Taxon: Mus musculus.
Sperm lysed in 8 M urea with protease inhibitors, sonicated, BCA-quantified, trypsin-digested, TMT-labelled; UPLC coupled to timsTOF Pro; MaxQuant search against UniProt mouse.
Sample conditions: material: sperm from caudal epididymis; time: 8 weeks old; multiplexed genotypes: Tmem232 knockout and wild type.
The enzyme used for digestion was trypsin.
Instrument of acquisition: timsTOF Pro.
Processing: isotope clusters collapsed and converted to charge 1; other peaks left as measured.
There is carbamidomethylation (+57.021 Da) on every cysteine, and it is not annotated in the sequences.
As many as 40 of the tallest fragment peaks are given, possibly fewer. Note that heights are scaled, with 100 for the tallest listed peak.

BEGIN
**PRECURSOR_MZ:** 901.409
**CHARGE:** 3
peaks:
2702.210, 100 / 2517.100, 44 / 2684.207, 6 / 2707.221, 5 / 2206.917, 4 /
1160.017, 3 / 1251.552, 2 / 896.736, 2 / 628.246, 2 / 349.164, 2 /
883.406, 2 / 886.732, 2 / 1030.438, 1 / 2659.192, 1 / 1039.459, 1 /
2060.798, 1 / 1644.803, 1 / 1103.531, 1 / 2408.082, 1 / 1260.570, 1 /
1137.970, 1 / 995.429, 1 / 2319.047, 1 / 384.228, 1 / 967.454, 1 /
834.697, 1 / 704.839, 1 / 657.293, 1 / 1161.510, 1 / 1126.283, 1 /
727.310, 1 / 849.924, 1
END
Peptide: unassigned